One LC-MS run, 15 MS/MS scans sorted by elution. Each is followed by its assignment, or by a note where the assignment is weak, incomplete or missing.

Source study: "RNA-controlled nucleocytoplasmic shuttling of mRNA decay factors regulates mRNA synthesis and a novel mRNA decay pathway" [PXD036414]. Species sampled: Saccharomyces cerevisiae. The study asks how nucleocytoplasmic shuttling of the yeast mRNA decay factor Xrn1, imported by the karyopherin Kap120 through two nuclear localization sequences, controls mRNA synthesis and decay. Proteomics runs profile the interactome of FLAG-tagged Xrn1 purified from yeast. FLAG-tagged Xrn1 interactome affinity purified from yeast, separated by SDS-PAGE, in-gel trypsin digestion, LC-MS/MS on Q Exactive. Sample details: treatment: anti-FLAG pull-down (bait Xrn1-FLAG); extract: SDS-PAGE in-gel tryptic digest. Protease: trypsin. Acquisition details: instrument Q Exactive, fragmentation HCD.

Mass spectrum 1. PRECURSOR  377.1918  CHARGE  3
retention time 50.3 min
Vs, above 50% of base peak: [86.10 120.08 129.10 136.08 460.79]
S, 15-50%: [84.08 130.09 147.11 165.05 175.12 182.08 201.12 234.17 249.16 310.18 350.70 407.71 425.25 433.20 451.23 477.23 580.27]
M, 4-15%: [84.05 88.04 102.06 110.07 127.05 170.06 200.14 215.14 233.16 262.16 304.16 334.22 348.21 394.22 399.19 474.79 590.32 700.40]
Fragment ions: -
Proposed sequence: not identified

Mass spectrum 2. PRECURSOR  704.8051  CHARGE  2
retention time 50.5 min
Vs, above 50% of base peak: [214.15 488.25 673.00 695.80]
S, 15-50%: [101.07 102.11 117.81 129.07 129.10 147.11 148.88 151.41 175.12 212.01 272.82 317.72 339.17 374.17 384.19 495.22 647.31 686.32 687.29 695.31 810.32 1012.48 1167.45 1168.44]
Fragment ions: -
Proposed sequence: no peptide assigned

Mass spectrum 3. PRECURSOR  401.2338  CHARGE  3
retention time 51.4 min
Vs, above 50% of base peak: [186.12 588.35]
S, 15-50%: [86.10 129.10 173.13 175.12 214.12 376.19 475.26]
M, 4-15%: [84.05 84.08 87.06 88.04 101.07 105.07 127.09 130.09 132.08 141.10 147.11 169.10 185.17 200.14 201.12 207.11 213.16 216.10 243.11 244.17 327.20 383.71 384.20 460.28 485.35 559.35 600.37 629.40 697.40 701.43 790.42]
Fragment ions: -
Proposed sequence: unidentified

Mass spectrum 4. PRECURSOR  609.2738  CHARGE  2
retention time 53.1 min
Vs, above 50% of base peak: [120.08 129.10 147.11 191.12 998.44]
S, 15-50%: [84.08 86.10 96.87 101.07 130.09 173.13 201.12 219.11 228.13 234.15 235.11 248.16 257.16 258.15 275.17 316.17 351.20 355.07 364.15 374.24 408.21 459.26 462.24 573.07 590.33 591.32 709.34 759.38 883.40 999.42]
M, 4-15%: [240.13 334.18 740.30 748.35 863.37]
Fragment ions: -
Proposed sequence: no peptide assigned

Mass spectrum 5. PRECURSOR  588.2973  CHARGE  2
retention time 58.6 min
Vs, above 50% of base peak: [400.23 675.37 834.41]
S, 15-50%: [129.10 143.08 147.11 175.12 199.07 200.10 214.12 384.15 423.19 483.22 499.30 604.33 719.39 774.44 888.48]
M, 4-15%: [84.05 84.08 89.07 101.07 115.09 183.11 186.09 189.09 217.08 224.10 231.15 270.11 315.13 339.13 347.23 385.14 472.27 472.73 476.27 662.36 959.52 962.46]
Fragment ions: -
Proposed sequence: none found
Several fragments fit a peptide of similar m/z: ESANVAQESLK, charge 2, m/z 588.30; its peaks: y1+ (147.11); b2+ (217.08); y3+ (347.23); y4+ (476.27); y5+ (604.33); y6+ (675.37); y8+ (888.48); y9+ (959.52)

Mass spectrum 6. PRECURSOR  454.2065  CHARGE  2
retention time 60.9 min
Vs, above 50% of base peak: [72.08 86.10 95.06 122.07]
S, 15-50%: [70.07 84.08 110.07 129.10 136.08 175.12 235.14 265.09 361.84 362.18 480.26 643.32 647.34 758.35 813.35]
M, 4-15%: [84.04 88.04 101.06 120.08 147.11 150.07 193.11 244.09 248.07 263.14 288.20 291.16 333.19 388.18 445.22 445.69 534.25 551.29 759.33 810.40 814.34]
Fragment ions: -
Proposed sequence: none found

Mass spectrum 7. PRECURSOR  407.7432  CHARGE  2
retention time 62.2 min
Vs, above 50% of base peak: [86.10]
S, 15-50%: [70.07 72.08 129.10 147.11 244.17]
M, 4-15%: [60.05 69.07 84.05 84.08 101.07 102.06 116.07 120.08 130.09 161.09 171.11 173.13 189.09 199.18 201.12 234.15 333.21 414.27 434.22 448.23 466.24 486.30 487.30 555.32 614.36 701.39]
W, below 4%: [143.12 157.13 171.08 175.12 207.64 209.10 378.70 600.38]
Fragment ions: y1+ +R (175.12); y4+ +PTL (486.30); y6+ +GA (614.36); y7+ +S (701.39); b2+ +IS (201.12); a2+ (173.13); immonium S (60.05); immonium P (70.07); immonium L/I (86.10)
Proposed sequence: ISGAPTLR
Conf.: 55%
Other possibilities: another sequence or form, 45%

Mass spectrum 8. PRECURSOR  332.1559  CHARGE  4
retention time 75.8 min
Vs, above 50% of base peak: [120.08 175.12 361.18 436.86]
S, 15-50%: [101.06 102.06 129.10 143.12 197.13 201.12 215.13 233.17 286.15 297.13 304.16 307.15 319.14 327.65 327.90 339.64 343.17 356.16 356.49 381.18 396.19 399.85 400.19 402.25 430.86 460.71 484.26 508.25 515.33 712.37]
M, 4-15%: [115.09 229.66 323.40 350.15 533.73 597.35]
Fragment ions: -
Proposed sequence: none found

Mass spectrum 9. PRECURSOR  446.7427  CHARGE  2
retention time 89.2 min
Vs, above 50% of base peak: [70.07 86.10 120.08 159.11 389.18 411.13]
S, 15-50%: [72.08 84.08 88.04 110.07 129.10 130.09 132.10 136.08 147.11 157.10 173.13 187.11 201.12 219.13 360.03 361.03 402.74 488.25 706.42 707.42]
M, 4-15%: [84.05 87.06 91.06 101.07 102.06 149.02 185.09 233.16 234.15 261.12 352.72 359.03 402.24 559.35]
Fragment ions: -
Proposed sequence: unidentified

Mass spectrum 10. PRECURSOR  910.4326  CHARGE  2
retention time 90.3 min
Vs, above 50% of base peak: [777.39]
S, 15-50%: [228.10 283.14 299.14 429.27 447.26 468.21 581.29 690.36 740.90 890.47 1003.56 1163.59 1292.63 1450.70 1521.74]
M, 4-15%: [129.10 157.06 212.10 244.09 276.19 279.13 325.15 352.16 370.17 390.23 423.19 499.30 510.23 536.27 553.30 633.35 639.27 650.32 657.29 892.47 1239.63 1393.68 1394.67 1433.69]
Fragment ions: -
Proposed sequence: none found

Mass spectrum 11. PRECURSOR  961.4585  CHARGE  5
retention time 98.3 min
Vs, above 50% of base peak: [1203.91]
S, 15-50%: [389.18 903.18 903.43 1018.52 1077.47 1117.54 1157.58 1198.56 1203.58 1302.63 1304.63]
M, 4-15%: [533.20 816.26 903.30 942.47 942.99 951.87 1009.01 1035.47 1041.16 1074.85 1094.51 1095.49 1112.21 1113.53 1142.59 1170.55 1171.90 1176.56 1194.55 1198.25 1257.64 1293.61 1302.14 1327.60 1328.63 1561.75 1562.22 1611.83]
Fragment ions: -
Proposed sequence: unknown

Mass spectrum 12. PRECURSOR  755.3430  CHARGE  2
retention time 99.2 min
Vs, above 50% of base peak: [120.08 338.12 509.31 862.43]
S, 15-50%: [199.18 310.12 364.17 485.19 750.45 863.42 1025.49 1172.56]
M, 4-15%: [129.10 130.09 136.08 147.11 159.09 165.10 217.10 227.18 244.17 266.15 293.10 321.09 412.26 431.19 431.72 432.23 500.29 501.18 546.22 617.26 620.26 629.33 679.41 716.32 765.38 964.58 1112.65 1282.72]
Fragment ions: -
Proposed sequence: unassigned

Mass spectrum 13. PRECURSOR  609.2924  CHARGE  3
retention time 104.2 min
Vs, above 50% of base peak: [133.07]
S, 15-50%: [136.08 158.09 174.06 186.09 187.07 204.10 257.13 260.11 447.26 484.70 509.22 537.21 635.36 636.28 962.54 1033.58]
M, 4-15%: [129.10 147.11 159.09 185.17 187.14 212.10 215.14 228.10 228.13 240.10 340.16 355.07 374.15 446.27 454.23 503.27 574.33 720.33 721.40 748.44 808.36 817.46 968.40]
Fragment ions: -
Proposed sequence: unassigned

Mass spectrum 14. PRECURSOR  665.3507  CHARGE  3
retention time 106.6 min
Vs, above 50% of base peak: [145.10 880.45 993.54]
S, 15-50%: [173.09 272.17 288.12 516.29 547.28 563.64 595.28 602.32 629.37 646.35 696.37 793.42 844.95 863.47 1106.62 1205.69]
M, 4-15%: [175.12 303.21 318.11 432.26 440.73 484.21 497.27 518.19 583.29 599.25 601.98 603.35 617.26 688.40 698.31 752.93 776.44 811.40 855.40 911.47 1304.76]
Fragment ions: -
Proposed sequence: no peptide assigned
Several fragments fit a peptide of similar m/z: THNLEPYFESFINNLR, charge 3, m/z 665.33; its peaks: y1+ (175.12); y4+ (516.29); b5+ (595.28); y5+ (629.37); y6+ (776.44); b7+ (855.40); y7+ (863.47)

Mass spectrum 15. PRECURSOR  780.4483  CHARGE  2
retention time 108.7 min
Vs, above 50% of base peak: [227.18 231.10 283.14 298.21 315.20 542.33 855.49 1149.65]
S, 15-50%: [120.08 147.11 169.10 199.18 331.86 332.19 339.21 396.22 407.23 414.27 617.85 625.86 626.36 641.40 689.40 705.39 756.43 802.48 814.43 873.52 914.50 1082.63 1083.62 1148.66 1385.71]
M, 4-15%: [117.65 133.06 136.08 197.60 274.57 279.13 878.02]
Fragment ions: -
Proposed sequence: none found